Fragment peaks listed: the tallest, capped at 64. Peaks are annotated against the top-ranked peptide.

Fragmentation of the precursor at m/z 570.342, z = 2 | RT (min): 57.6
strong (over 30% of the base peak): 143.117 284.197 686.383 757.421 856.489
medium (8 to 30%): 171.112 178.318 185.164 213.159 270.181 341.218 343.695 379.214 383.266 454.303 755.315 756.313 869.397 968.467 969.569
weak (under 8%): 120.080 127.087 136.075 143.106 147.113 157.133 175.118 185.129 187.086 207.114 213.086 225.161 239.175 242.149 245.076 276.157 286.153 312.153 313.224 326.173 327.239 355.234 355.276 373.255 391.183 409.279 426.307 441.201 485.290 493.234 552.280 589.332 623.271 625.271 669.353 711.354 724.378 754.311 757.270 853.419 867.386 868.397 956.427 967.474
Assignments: 175.118 (y1 +R), 373.255 (y3 +VV), 589.332 (y5 +SE), 686.383 (y6 +P), 343.695 (y6²⁺), 757.421 (y7 +A), 379.214 (y7²⁺), 856.489 (y8 +V), 969.569 (y9 +I), 485.290 (y9²⁺), 171.112 (b2 +GI), 284.197 (b3 +I), 383.266 (b4 +V), 454.303 (b5 +A), 669.353 (y6-NH3), 143.117 (a2), 426.307 (a5), 185.164 (internal-IV-CO), 213.159 (internal-IV)
Call: GIIVAPSEVVR
Reliability: 99%
Close rivals: nothing close
Formula: C51H90N14O15 | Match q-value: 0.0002 | Neutral mass: 1138.669 Da
Further peaks fit a co-eluting peptide: GIVIMMTDEK (2+, m/z 568.79): 147.113 (y1), 270.181 (b3), 276.157 (y2), 391.183 (y3), 623.271 (y5), 754.311 (y6)

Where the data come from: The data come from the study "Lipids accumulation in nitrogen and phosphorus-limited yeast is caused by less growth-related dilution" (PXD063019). Species listed for the study: Yarrowia lipolytica and Rhodotorula toruloides. Conditions of this sample: strain: IFO0880; material: cells; method: label-free data-dependent acquisition, Orbitrap Fusion Lumos. The peptides result from digestion with trypsin. MS/MS fragmentation: HCD.